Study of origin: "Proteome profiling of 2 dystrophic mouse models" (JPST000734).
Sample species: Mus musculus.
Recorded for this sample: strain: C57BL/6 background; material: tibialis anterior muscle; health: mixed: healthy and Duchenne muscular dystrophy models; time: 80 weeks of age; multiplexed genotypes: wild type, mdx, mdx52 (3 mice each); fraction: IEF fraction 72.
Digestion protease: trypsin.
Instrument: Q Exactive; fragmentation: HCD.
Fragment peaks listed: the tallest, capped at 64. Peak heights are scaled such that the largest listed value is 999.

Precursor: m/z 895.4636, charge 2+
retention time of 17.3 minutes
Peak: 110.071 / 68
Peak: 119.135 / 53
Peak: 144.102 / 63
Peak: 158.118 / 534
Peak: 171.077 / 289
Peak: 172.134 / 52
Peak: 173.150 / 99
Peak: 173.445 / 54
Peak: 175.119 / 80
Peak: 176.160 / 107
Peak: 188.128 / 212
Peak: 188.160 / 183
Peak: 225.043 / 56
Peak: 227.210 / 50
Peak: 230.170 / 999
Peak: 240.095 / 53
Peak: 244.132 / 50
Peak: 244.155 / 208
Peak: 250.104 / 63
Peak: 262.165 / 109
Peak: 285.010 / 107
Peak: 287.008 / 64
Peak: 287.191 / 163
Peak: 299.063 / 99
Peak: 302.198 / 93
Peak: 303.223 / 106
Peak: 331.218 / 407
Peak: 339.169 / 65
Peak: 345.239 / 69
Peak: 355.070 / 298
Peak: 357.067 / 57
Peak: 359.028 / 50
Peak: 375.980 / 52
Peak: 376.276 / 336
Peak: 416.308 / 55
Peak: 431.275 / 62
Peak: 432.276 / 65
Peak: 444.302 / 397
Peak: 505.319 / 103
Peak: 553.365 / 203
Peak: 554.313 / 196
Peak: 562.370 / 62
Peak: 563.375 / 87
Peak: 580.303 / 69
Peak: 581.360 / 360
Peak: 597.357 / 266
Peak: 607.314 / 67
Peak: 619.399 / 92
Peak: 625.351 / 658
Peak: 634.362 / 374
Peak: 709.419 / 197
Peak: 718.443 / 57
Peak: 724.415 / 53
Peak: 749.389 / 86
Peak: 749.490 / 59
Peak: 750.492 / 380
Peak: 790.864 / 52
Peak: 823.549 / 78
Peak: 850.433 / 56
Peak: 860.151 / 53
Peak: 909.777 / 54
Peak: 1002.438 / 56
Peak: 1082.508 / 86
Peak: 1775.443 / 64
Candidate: (tmt)-TLHQAC(cam)TDEEK(tmt)
ID confidence: confident, 99%
Modified residues: a TMT 6/10/11-plex tag on the N-terminus, carbamidomethylation on C6 and a TMT 6/10/11-plex tag on K11
Chemical formula: C69[13C]8H126N18[15N]2O26S
Protein's organism: Mus musculus
Precursor neutral mass: 1788.913 Da
Matched peaks: Imm-H at 110.071; cleaved tag at 230.170; a1 at 303.223; b1 at 331.218; y1 at 376.276; a2 at 416.308; b2 at 444.302; y2 at 505.319; a3 at 553.365; b3 at 581.360; y3 at 634.362; b4 at 709.419; y4 at 749.389; y5 at 850.433